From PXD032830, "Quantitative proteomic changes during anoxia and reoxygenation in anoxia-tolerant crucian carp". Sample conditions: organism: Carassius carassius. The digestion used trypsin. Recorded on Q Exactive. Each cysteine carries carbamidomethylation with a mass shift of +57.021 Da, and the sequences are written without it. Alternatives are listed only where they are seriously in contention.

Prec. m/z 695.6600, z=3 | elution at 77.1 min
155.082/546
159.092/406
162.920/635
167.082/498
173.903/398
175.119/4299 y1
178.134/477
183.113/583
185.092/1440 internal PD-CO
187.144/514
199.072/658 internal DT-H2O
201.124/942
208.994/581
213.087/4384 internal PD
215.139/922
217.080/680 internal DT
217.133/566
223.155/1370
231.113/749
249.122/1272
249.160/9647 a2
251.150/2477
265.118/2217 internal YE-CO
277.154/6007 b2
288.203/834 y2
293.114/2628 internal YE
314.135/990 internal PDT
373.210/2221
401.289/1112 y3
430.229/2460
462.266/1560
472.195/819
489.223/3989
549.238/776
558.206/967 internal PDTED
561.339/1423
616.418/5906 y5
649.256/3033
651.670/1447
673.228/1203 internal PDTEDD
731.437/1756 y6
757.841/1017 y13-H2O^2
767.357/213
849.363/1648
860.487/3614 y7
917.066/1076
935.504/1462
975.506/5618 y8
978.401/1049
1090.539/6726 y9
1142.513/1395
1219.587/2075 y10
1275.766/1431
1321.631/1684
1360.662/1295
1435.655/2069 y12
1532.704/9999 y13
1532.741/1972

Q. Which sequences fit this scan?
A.
1. IYEFPDTEDDEDSKLIR [almost certain, 99%]

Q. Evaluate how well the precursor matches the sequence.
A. The error is -0.2 ppm relative to the theoretical m/z of 695.6601.

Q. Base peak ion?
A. At m/z 1532.704: y13, corresponding to the last 13 residues (PDTEDDEDSKLIR), charge 1+.

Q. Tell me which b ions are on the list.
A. b2.

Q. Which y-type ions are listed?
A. y1, y2, y3, y5, y6, y7, y8, y9, y10, y12 and y13.